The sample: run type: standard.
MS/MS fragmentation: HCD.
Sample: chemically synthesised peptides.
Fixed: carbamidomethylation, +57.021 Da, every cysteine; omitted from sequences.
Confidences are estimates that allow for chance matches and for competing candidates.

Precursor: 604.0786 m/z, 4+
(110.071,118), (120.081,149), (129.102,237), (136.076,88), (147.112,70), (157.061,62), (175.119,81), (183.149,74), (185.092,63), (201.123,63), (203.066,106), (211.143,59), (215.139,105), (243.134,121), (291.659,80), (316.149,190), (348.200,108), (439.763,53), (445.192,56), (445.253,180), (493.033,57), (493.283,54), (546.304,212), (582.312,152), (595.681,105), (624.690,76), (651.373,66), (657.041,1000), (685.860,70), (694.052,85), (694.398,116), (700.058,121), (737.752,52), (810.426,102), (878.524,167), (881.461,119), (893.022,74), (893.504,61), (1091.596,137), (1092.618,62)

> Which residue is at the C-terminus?
The residue is arginine (R).

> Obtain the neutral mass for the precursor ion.
In daltons, 2412.285, from (m/z − 1.00728) × 4.

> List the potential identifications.
SDLEPSPLRQAKPIADLHAAQR (near certain)

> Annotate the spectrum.
y18+++ 657.041 | y10++ 546.304 | b3+ 316.149 | y4+ 445.253 | y5+ 582.312 | y10+ 1091.596 | y19+++ 700.058 | LE internal 243.134 | y8+ 881.461 | imm. H 110.071 | y6++ 348.200 | b2+ 203.066 | LE-CO internal 215.139 | y16+++ 595.681 | y7+ 810.426 | y1+ 175.119 | y5++ 291.659 | y17+++ 624.690 | PL-CO internal 183.149 | y16++ 893.022 | PS internal 185.092 | PL internal 211.143 | b4+ 445.192 | y20+++ 737.752

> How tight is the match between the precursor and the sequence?
The mass error is -0.9 ppm, as the calculated m/z is 604.0791.

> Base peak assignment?
m/z 657.041: y18+++, the last 18 residues (PSPLRQAKPIADLHAAQR), charge 3+.